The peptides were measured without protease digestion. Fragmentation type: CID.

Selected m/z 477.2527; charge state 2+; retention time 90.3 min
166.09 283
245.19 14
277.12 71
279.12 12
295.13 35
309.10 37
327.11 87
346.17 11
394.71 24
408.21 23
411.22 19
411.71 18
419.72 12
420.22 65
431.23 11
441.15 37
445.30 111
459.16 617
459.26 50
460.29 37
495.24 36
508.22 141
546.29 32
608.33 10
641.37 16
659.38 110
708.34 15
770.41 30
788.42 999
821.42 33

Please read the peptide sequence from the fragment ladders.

Converting the precursor at m/z 477.2527 (2+) to neutral mass gives 952.491 Da.

From a start of water plus a proton (19.018), the y ions read from the C-terminal end:
y1 166.09: +147.07 = F
y2 295.13: +129.04 = E
y3 408.21: +113.08 = L/I
y4 495.24: +87.03 = S
y5 608.33: +113.09 = L/I
Difference between MH+ and the last y ion: 345.17 = a gap of unknown composition

Reading from the N-terminal end, the b series starts at a proton (1.007):
b? 346.17: +345.16 = a gap of unknown composition
b? 459.26: +113.09 = L/I
b? 546.29: +87.03 = S
b? 659.38: +113.09 = L/I
b? 788.42: +129.04 = E
Delta mass, final b ion to full peptide (MH+ minus water): 147.07 = F

Together the steps give <345.16>LSLEF, with each open stretch written as its mass. Mass does not tell L from I, so L stands for either.

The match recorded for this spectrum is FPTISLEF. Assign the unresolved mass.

- FPT: calculated 345.169, observed 345.16
Its calculated mass is 952.491 Da, and the precursor gives 952.491.

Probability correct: 99%
Assignments: 166.09 is y1 | 277.12 is y2-18 | 295.13 is y2 | 346.17 is b3 | 408.21 is y3 | 459.26 is b4 | 495.24 is y4 | 546.29 is b5 | 608.33 is y5 | 641.37 is b6-18 | 659.38 is b6 | 770.41 is b7-18 | 788.42 is b7